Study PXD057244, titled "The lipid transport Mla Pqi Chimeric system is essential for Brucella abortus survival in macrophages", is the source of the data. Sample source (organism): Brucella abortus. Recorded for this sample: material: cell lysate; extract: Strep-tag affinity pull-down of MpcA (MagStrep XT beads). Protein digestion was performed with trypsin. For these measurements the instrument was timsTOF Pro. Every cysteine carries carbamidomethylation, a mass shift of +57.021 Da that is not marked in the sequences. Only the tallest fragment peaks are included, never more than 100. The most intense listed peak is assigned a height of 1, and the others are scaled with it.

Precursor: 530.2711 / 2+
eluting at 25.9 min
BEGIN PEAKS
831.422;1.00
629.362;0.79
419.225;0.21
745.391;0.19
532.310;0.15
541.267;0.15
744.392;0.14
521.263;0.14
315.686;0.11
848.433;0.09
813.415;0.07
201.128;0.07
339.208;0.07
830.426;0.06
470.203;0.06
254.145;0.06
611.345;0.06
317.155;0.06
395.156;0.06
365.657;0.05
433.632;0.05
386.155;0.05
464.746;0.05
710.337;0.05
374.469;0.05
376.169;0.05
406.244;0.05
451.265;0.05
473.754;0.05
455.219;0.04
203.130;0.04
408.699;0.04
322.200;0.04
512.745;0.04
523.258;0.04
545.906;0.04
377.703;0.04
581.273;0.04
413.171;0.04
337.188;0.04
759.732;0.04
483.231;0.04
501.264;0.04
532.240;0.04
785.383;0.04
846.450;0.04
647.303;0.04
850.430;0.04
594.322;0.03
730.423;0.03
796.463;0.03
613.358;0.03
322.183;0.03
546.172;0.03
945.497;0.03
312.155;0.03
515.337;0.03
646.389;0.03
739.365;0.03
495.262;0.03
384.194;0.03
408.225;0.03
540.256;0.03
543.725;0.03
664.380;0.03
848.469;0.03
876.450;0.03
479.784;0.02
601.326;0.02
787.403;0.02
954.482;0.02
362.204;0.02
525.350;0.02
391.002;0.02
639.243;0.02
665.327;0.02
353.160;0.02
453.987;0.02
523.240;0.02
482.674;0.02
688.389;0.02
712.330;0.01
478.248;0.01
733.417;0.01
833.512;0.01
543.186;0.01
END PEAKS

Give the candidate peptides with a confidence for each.
DLSDPLGASGK (prob. 0.99)

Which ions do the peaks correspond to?
* 362.204 = y4
* 413.171 = b4-H2O
* 419.225 = y5
* 521.263 = precursor-H2O^2
* 532.310 = y6
* 629.362 = y7
* 744.392 = y8
* 813.415 = y9-H2O
* 831.422 = y9

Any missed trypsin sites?
None.